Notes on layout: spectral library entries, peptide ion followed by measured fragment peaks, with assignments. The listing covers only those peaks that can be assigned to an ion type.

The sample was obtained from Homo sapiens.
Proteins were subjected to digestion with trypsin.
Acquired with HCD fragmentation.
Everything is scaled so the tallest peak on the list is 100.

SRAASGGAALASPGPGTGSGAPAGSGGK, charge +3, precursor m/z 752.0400
129.103  100% "y1-H2O"
130.087  22% "y1-NH3"
147.113  22% "y1"
186.124  5% "y2-H2O"
187.109  4% "y2-NH3"
204.135  6% "y2"
212.103  6% "int(GPG)"
216.098  6% "int(ASG)"
226.120  12% "int(GAP)"
240.135  5% "int(APA)"
252.136  5% "int(PGP)"
256.130  5% "int(ASP)"
309.156  5% "int(PGPG)"
313.152  6% "int(ASPG)"
365.188  6% "b9++"
405.209  17% "y5"
541.769  6% "y14-H2O++"
550.773  6% "y14++"
555.293  10% "y7-H2O"
573.302  72% "y7"
587.291  5% "b7"
627.810  18% "y16++"
630.335  5% "a8"
644.335  6% "y8"
658.329  20% "b8"
701.368  36% "y9"
729.366  66% "b9"
788.389  12% "y10"
842.457  18% "b10"
845.415  24% "y11"
885.496  18% "a11"
913.483  15% "b11"
946.453  12% "y12"
972.528  42% "a12"
982.513  19% "b12-H2O"
1000.520  34% "b12"
1003.482  5% "y13"
1100.526  13% "y14"
1154.599  5% "b14"
1157.555  5% "y15"
1254.595  16% "y16"
Confidence: 90%

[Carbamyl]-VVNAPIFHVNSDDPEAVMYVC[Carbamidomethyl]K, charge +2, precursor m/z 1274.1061
129.102  10% "y1-H2O"
133.043  8% "C(cam) immonium"
136.076  11% "Y immonium"
143.082  21% "b1"
147.113  9% "y1"
183.149  7% "int(PI-CO)"
199.107  5% "int(PE-CO)"
211.144  9% "int(PI)"
214.119  18% "int(VN)"
227.103  18% "int(PE)"
242.150  28% "b2"
260.106  12% "int(VC[Carbamidomethyl])"
267.117  6% "int(MY-CO)"
285.134  10% "int(FH)"
285.155  17% "int(VNA)"
289.133  16% "y2-H2O"
290.117  7% "y2-NH3"
295.111  8% "int(MY)"
298.140  25% "int(PEA)"
307.143  100% "y2"
339.166  5% "b3-NH3"
356.193  47% "b3"
358.213  8% "int(PIF)"
394.180  11% "int(VMY)"
397.207  12% "int(PEAV)"
406.212  37% "y3"
410.205  5% "b4-NH3"
423.170  7% "int(YVC[Carbamidomethyl])"
427.230  64% "b4"
465.216  5% "int(AVMY)"
495.268  11% "int(PIFH)"
524.281  7% "b5"
569.276  34% "y4"
594.340  10% "int(PIFHV)"
691.313  9% "int(PEAVMY)"
700.316  25% "y5"
799.385  9% "y6"
870.423  9% "y7"
921.493  12% "b8"
1020.561  6% "b9"
1096.517  31% "y9"
1097.518  40% "y9 isotope"
1211.549  7% "y10"
1212.548  8% "y10 isotope"
1336.659  5% "b12"
1413.607  5% "y12"
1414.615  7% "y12 isotope"
1434.674  9% "b13-NH3"
1435.677  12% "b13-NH3 isotope"
1451.689  24% "b13"
1452.692  24% "b13 isotope"
1527.646  8% "y13"
1528.643  12% "y13 isotope"
1626.718  5% "y14"
1627.717  8% "y14 isotope"
Confidence: 99%